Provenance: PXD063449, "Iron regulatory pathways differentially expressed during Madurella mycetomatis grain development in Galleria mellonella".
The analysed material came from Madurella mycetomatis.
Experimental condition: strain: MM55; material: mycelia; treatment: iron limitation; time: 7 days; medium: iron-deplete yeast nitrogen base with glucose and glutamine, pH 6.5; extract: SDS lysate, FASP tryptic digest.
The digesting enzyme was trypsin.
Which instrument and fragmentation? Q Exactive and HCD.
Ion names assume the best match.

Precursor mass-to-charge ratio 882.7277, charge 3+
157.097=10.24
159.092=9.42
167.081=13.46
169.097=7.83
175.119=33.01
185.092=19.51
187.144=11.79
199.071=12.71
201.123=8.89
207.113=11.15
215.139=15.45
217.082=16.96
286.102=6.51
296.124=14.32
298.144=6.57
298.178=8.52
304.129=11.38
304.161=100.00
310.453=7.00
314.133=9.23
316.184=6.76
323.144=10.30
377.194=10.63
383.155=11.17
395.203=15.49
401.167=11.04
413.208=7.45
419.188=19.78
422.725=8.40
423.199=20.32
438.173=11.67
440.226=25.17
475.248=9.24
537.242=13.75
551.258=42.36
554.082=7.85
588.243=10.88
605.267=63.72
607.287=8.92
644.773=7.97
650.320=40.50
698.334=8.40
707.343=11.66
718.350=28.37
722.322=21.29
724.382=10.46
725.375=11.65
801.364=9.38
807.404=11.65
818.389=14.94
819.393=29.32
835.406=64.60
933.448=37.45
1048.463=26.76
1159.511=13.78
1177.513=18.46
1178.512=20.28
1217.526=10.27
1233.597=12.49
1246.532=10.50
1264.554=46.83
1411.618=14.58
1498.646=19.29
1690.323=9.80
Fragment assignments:
175.12  y1 +R
304.16  y2 +E
419.19  y3 +D
605.27  y4 +W
718.35  y5 +I
819.39  y6 +T
933.45  y7 +N
1048.46  y8 +D
1177.51  y9 +E
1264.55  y10 +S
1411.62  y11 +F
1498.65  y12 +S
423.20  b4
551.26  b5 +Q
650.32  b6 +V
707.34  b7 +G
835.41  b8 +Q
588.24  y4-NH3
1159.51  y9-H2O
1246.53  y10-H2O
818.39  b8-NH3
201.12  a2
395.20  a4
157.10  VG internal
167.08  PS-H2O internal
185.09  PS internal
187.14  TI-CO internal
199.07  SE-H2O internal
215.14  TI internal
217.08  SE internal
296.12  PSE-H2O internal
314.13  PSE internal
323.14  GHQ internal
401.17  PSES internal
438.17  DGHQ internal
159.09  imm W
1178.51  y9 M+1
ID: IDGHQVGQPSESFSEDNTIWDER 99%
Modifications: none; Chemical formula: C112H164N32O43; Error: -0.7 ppm; Intensity explained: 76%; Cleavages seen: 17 of 22; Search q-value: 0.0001; Protein: Protein pim1 (MMYC01_206576, A0A175W150); Residues: 485-507; Order not shown by the fragments: I1-H4, P9-E11